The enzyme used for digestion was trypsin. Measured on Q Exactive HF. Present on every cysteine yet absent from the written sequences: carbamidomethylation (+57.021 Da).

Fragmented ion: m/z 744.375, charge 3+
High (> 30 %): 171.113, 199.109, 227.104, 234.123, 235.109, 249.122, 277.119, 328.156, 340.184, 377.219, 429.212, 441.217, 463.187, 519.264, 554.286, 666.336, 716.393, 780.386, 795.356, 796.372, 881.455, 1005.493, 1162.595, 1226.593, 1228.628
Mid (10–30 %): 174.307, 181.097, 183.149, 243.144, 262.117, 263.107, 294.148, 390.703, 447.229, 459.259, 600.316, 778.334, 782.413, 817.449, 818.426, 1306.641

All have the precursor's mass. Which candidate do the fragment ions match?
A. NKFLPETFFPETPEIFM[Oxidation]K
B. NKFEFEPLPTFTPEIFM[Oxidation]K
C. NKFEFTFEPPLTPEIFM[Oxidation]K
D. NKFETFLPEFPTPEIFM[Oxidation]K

The answer is NKFEFEPLPTFTPEIFM[Oxidation]K, option B.

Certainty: 0.99
Assigned peaks:
780.386,y6
795.356,b6
716.393,y6-CH4SO
1005.493,b8
377.219,y3-CH4SO
277.119,y2-NH3
340.184,int(EPL)
1226.593,y10
519.264,b4
881.455,y7
441.217,y3
666.336,b5
294.148,y2
817.449,y7-CH4SO
243.144,b2
778.334,b6-NH3
390.703,y6++
459.259,int(LPTF)